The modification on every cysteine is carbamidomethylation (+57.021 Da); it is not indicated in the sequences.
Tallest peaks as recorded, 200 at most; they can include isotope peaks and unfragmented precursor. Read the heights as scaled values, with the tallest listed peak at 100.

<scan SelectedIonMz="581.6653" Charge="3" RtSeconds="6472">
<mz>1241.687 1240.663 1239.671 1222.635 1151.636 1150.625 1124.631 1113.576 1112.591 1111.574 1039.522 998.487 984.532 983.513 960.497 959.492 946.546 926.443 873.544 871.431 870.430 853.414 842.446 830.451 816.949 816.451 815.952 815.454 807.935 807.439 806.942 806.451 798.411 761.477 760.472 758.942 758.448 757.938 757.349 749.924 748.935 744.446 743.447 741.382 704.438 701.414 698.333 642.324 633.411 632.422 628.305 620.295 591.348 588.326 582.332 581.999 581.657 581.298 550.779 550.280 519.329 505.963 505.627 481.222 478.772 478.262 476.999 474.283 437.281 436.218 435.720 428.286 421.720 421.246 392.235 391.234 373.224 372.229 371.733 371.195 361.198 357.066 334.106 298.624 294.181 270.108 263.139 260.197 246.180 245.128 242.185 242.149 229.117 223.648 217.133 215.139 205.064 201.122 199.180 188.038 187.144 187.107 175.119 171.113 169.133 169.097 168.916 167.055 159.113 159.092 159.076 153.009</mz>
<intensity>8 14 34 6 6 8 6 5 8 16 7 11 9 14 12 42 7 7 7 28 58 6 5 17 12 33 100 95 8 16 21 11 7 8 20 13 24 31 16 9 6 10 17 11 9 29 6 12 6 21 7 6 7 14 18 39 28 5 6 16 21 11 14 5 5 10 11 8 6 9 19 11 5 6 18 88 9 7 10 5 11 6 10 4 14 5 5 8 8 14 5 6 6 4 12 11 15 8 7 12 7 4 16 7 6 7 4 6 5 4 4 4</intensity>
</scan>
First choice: IN(deam)NRLEEIQLKPFK
Conf.: near certain
Could also be: none found
Chemical formula: C79H131N21O23
Mass error: +0.8 ppm
Backbone bonds with an ion: 9 of 13
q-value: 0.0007
Protein: Pyruvate carboxylase c-terminal domain (pycA, O67484)
Residues: 537-550
Species: Aquifex aeolicus
Measured neutral mass: 1741.974 Da
Stretches of unproven order: N3-E6, F13-K14
Assigned peaks:
- 201.122: a2
- 217.133: int(PF-CO)
- 229.117: b2
- 242.149: int(IQ)
- 242.185: int(LK)
- 245.128: int(PF)
- 294.181: y2
- 371.195: b6++
- 372.229: y6-NH3++
- 373.224: y3-H2O
- 391.234: y3
- 392.235: y3 isotope
- 435.720: b7++
- 436.218: b7++ isotope
- 437.281: y7++
- 505.627: y12+++
- 505.963: y12+++ isotope
- 519.329: y4
- 741.382: b6
- 743.447: y6-NH3
- 744.446: y6-NH3 isotope
- 748.935: y12-H2O++
- 757.938: y12++
- 760.472: y6
- 761.477: y6 isotope
- 806.451: y13-H2O++
- 806.942: y13-NH3++
- 807.439: y13-NH3++ isotope
- 807.935: y13-NH3++ 2nd isotope
- 815.454: y13++
- 815.952: y13++ isotope
- 816.451: y13++ 2nd isotope
- 816.949: y13++ 3rd isotope
- 853.414: b7-NH3
- 870.430: b7
- 871.431: b7 isotope
- 983.513: b8
- 1111.574: b9

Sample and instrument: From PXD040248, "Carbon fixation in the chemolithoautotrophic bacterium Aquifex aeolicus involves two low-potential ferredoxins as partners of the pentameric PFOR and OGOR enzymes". Species: Aquifex aeolicus. Recorded for this sample: strain: VF5; material: cells; medium: SME mineral medium with H2/CO2 and thiosulfate; time: late exponential phase; extract: soluble fraction. The proteins had been digested by trypsin. Measured on Q Exactive (HCD).